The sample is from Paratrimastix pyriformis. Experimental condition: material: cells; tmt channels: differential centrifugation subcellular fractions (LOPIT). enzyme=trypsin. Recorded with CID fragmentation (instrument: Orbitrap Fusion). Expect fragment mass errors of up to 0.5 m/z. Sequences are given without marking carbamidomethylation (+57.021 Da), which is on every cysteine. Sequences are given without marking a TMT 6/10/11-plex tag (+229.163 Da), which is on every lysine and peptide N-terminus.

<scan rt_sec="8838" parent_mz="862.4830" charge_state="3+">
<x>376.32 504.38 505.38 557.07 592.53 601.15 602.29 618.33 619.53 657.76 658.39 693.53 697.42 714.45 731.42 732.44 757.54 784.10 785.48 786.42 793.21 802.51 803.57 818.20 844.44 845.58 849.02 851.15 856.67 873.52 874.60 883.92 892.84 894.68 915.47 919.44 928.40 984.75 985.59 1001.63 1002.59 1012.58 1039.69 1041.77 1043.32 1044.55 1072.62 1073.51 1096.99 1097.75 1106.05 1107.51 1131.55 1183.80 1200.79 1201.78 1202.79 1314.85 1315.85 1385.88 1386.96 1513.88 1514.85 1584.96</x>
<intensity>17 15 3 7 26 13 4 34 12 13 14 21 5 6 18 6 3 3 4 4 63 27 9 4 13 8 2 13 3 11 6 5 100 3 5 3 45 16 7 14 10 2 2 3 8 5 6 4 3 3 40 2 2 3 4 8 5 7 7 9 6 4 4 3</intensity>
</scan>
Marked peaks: y1 = 376.32 | y2 = 504.38 | y3 = 618.33 | y4 = 731.42 | y5 = 802.51 | y6 = 873.52 | y7 = 1001.63 | y8 = 1072.62 | y9 = 1200.79 | b4 = 658.39 | b6 = 844.44 | b7 = 915.47 | b10 = 1201.78 | b11 = 1314.85 | b11^2 = 657.76 | b12 = 1385.88 | b13 = 1513.88 | b13^2 = 757.54 | b14 = 1584.96 | b14^2 = 793.21 | b16^2 = 892.84 | b17^2 = 928.40 | b18^2 = 984.75 | b19^2 = 1041.77 | b20^2 = 1106.05 | y4-NH3 = 714.45 | y5-NH3 = 785.48 | b10-H2O^2 = 592.53 | b14-H2O^2 = 784.10 | y9^2 or b10^2 = 601.15 | y2 iso1 = 505.38 | y4 iso1 = 732.44 | y5 iso1 = 803.57 | b6 iso1 = 845.58 | y6 iso1 = 874.60 | y7 iso1 = 1002.59 | y8 iso1 = 1073.51 | b10 iso1 = 1202.79 | b11 iso1 = 1315.85 | b12 iso1 = 1386.96 | b13 iso1 = 1514.85
Rank 1: AEDLSVAQSALAQAQAALNQK (firm)
Elemental formula: C105[13C]8H191N29[15N]2O37 | Taxon: Paratrimastix pyriformis | Precursor neutral mass: 2584.427 Da | Residues whose order the peaks leave open: A1-L4, S5-V6, Q8-A10